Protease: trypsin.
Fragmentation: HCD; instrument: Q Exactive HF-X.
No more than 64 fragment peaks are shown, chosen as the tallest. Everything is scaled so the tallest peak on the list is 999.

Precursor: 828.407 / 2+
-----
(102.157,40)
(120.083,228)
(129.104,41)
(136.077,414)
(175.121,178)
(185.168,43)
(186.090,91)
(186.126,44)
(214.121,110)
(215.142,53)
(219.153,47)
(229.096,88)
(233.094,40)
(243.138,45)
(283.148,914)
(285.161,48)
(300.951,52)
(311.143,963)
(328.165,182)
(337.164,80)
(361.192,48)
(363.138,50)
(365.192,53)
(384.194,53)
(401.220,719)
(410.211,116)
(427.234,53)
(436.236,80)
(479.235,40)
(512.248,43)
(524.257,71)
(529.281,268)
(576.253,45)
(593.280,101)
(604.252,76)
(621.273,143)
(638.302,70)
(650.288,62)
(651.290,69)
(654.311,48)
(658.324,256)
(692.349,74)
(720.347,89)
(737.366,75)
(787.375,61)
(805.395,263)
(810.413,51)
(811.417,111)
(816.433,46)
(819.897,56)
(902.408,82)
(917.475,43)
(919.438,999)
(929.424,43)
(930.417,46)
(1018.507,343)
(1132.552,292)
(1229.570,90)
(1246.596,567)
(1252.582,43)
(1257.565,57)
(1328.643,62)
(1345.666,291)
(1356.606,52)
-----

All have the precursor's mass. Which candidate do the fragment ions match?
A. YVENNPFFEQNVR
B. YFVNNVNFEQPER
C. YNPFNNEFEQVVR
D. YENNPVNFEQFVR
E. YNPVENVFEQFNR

B: YFVNNVNFEQPER. Matching the b and y ions to the spectrum gives 1 for A, 15 for B, 1 for C, 1 for D and 2 for E.

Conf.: 99%
What each peak is: 120.08 (F immonium), 136.08 (Y immonium), 175.12 (y1), 186.13 (int. VN-CO), 214.12 (int. VN), 229.10 (int. NN), 283.15 (a2), 311.14 (b2), 328.17 (int. VNN), 361.19 (int. FVN), 384.19 (y3-NH3), 401.22 (y3), 410.21 (b3), 427.23 (int. VNNV), 512.25 (y4-NH3), 524.26 (b4), 529.28 (y4), 621.27 (b5-NH3), 638.30 (b5), 658.32 (y5), 720.35 (b6-NH3), 737.37 (b6), 787.38 (y6-H2O), 805.40 (y6), 819.90 (prec-NH3++), 902.41 (y7-NH3), 919.44 (y7), 1018.51 (y8), 1132.55 (y9), 1229.57 (y10-NH3), 1246.60 (y10), 1328.64 (y11-NH3), 1345.67 (y11)